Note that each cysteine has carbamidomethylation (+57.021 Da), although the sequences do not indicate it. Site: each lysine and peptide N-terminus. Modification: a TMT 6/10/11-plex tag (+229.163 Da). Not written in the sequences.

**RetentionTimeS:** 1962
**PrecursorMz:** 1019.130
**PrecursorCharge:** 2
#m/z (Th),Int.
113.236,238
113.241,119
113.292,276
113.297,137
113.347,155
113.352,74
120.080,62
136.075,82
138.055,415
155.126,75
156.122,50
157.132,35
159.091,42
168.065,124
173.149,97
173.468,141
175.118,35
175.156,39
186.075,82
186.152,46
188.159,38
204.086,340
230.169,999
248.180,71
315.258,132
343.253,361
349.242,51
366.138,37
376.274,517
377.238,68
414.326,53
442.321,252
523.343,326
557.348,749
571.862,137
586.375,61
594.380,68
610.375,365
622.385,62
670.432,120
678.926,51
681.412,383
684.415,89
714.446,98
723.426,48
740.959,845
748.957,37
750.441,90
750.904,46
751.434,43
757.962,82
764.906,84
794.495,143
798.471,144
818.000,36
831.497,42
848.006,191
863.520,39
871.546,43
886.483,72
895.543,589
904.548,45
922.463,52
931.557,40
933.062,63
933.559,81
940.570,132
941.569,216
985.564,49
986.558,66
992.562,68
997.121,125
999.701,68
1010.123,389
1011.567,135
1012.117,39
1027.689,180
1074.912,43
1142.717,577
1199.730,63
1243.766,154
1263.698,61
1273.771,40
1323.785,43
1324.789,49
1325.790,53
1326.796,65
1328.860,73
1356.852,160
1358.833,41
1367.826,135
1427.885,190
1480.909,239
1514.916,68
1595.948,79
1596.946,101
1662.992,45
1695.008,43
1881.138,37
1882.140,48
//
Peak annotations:
  230.17 intact tag
  740.96 y9^2
  557.35 b3
  895.54 y6
  1142.72 b6
  376.27 y1
  1010.12 prec-H2O^2
  681.41 y4
  610.38 y3
  343.25 b1
  523.34 y2
  442.32 b2
  1480.91 y9
  848.01 y11^2
  1427.89 b9
  1027.69 b5
  1356.85 b8
  1243.77 b7
  798.47 y10^2
  794.50 y5
  571.86 b6^2
  1367.83 y8
  315.26 a1
  670.43 b4
  1596.95 y10 iso1
  714.45 b9^2
  684.42 y8^2
  757.96 b10^2
  1595.95 y10
  1328.86 a8
  992.56 y7-H2O
  1514.92 b10
  999.70 a5
  120.08 F immonium
  622.39 b7^2
  586.38 internal DLK
  414.33 a2
  678.93 b8^2
  1695.01 y11
  831.50 b11^2
  748.96 b10-H2O^2
Putative peptide: LVDLKDTIASFK
Match confidence: 0.99
Not ruled out: none
Mods: only the fixed ones; Formula: C86[13C]12H164N17[15N]3O25; Theoretical neutral mass: 2036.2490 Da; Intensity explained: 65%; From protein: ATP synthase subunit beta (CTHT_0006240, G0RYC9); Protein positions: 473-484; Protein's organism: Chaetomium thermophilum; Residues whose order the peaks leave open: none

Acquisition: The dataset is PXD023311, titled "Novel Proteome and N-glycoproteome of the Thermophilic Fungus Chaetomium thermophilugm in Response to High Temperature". The specimen is from Thermochaetoides thermophila. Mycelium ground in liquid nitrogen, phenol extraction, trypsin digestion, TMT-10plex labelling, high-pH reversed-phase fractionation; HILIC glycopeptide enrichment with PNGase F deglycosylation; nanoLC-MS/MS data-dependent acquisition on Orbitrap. Experimental condition: strain: CGMCC 3.17990; material: mycelium; medium: CCM medium; time: 3 days growth; temperature: 30, 50 and 55 °C mixed in one TMT set; fraction: 7. The protease used was trypsin. Run on Q Exactive Plus, fragmented with HCD.